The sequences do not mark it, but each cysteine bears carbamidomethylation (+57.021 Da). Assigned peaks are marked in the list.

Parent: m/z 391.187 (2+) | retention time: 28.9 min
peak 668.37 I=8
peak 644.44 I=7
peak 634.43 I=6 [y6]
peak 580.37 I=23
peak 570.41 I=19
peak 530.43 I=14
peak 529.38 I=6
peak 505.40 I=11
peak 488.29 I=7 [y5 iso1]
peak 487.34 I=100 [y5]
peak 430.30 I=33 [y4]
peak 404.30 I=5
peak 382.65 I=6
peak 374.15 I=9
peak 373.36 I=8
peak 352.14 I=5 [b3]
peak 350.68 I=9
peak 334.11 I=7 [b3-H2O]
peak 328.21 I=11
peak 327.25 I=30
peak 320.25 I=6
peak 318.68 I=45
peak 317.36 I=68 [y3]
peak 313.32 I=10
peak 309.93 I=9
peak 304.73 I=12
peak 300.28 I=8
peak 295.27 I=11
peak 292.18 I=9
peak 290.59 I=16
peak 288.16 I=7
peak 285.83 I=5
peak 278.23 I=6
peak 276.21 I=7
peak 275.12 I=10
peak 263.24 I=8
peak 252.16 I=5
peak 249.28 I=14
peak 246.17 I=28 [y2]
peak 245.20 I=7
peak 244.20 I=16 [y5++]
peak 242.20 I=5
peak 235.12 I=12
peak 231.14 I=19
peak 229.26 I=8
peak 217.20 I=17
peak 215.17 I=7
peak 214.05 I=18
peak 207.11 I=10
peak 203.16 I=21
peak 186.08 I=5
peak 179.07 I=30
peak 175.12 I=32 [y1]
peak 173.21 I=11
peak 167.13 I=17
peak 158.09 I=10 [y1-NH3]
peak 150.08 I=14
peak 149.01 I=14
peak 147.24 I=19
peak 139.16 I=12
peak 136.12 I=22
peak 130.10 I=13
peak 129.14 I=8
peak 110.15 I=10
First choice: M[Oxidation]M[Oxidation]GLAAR (99%)
PTMs: oxidation on M1 and oxidation on M2; Chemical formula: C30H56N10O10S2; Explained intensity: 32%; Backbone bonds with an ion: 6 of 6; Measured neutral mass: 780.359 Da; Residues whose order the peaks leave open: none

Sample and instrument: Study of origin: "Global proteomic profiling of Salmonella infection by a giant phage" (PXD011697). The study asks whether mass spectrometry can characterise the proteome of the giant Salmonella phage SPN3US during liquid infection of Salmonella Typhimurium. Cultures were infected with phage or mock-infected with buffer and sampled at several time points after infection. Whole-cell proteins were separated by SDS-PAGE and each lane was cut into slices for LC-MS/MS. Sample details: organism: Salmonella enterica serovar Typhimurium; material: cells; medium: M9CA medium with glucose. The digest was prepared with trypsin. Spectra from Orbitrap Fusion Lumos. Fragments were measured at unit resolution, so match them within 0.5 m/z.